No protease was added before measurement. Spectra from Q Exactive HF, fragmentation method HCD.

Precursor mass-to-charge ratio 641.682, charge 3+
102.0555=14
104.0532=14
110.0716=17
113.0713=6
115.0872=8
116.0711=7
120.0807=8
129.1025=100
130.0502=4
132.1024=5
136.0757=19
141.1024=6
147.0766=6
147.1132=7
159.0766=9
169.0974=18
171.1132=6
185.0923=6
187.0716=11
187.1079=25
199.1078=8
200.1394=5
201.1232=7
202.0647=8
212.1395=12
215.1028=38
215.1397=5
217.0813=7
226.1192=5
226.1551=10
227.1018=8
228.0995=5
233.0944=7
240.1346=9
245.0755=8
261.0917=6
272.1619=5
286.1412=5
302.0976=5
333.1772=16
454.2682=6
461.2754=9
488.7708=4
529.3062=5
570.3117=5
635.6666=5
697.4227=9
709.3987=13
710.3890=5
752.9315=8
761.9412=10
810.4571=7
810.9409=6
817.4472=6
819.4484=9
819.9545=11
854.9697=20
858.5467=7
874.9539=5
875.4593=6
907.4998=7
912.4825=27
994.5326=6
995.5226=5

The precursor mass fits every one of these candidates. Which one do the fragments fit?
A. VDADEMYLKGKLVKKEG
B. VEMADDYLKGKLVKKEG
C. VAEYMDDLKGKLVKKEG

VDADEMYLKGKLVKKEG, option A. For the b and y ions, the match counts are 10 for A, 4 for B and 5 for C.

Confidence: 0.99
Fragment assignments: 102.0555 Imm-E, 104.0532 Imm-M, 136.0757 Imm-Y, 187.0716 y2-H2O+, 187.1079 a2+, 215.1028 b2+, 272.1619 y5-NH3++, 286.1412 b3+, 302.0976 int DAD, 333.1772 y3+, 461.2754 y4+, 635.6666 prec-H2O+++, 697.4227 y12++, 752.9315 y13-H2O++, 761.9412 y13++, 810.4571 y14-H2O++, 810.9409 y14-NH3++, 819.4484 y14++, 819.9545 y14++ isotope, 854.9697 y15++, 858.5467 y8+, 912.4825 y16++